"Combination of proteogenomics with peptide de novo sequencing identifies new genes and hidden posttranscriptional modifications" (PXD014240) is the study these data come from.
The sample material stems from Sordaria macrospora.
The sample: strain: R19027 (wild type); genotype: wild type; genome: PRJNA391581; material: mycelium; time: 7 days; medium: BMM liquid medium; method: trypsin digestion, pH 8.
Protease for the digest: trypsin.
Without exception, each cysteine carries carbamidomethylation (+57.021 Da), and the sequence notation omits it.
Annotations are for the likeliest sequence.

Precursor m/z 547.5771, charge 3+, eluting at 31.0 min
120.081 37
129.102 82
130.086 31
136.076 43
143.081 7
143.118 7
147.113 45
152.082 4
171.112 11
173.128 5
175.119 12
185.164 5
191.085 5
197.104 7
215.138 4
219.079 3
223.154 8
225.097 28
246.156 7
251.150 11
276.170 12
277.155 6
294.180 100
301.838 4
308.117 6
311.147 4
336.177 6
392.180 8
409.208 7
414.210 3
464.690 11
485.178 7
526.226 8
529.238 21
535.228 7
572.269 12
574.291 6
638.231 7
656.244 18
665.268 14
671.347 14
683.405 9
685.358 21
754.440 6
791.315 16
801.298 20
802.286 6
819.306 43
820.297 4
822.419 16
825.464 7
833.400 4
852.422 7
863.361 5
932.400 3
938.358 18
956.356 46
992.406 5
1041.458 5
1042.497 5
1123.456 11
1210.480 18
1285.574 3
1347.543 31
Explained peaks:
147.11: y1
294.18: y2
409.21: y3
572.27: y4
685.36: y5
822.42: y6
1042.50: y8
1285.57: y10
225.10: b2
485.18: b4
656.24: b6
819.31: b7
956.36: b8
535.23: b9++
1347.54: b11
129.10: y1-H2O
130.09: y1-NH3
276.17: y2-H2O
277.16: y2-NH3
392.18: y3-NH3
638.23: b6-H2O
801.30: b7-H2O
802.29: b7-NH3
938.36: b8-H2O
526.23: b9-H2O++
665.27: b11-H2O++
197.10: a2
791.32: a7
191.09: internal SM-CO
219.08: internal SM
223.15: internal HL-CO
251.15: internal HL
414.21: internal YHL
529.24: internal HLYD
120.08: imm(F)
136.08: imm(Y)
Rank 1: HSMENGYHLYDFK (confident, 99%)
PTMs: none; Calculated monoisotopic mass: 1639.7089 Da; Precursor mass error: +0.3 ppm; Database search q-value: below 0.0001; Measured neutral mass: 1639.709 Da; Order not shown by the fragments: H1-S2